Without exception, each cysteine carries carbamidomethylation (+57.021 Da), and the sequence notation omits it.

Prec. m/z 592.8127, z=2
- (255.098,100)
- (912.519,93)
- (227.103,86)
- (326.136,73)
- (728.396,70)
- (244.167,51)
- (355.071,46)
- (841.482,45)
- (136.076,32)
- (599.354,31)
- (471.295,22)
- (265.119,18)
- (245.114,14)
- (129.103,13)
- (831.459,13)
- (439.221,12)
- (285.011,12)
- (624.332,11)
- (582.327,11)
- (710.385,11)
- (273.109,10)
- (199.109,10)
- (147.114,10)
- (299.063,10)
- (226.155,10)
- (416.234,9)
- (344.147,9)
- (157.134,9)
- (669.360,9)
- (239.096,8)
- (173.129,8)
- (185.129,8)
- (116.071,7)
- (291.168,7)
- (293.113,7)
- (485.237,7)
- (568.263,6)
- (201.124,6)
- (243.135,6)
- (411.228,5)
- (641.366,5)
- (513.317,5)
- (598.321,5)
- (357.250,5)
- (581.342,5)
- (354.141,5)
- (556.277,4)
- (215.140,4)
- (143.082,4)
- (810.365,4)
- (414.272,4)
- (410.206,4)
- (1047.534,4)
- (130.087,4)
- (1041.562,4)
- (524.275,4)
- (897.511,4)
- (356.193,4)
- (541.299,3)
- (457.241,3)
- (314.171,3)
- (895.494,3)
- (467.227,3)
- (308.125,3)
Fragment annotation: 116.071 a1, 129.103 y1-H2O, 130.087 y1-NH3, 147.114 y1, 157.134 internal AL-CO, 185.129 internal AL, 215.140 internal LE-CO, 226.155 y2-H2O, 243.135 internal LE, 244.167 y2, 245.114 a2, 255.098 b2-H2O, 273.109 b2, 314.171 internal EAL, 326.136 b3-H2O, 344.147 b3, 356.193 y7-NH3++, 357.250 y3, 414.272 y4, 439.221 b4-H2O, 471.295 y5, 568.263 b5-H2O, 582.327 y6-NH3, 599.354 y6, 710.385 y7-H2O, 728.396 y7, 810.365 b8-H2O, 841.482 y8, 895.494 y9-NH3, 912.519 y9, 1041.562 y10
Potential peptides:
- [Acetyl]-TEALEQGGLPK - near certain
Chemical formula: C51H85N13O19; Precursor mass error: +2.0 ppm; Matched intensity: 64%; Protein: Cyclin-dependent kinase 7 (CDK7, P50613); Organism: Homo sapiens; Neutral mass: 1183.611 Da

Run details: Sample species: Homo sapiens. Cleavage enzyme: trypsin. MS/MS fragmentation: HCD.